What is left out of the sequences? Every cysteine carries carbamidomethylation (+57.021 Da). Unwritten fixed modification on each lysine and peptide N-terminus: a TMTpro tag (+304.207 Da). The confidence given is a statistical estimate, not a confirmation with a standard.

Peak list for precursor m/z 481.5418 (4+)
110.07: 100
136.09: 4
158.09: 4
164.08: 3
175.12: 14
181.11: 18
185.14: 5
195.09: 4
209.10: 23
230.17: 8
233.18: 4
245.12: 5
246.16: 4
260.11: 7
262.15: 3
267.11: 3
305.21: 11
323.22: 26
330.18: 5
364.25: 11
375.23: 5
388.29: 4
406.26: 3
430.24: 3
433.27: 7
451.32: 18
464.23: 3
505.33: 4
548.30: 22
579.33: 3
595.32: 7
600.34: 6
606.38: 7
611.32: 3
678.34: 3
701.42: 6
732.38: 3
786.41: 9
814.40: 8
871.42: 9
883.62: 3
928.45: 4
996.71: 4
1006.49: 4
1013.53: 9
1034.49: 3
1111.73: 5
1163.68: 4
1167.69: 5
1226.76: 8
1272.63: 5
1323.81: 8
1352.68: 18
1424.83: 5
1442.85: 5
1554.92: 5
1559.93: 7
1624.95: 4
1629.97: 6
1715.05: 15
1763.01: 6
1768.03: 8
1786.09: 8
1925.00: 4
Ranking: {"HASPDDIKK": 0.99}
Formula: C67[13C]21H146N16[15N]6O24 | Calculated mass: 1922.1407 Da | Backbone bonds with an ion: 6 of 8 | Protein match: DnaJ homolog subfamily B member 6 isoform X1 (DNAJB6, A0A9F2PLN2) | Taxon: Python bivittatus
Peak annotations: 451.32 = y1+ | 883.62 = y2+ | 996.71 = y3+ | 1111.73 = y4+ | 1226.76 = y5+ | 1323.81 = y6+ | 600.34 = b3+ | 464.23 = b6++ | 110.07 = imm. H | 305.21 = whole tag

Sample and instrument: The sample under study is from Python bivittatus. Conditions of this sample: material: heart ventricle tissue; mixed: pooled feeding timepoints (TMT multiplex). The protease used was trypsin. Data acquired on Q Exactive HF-X. Note that fragments of known charge are reported as if singly charged.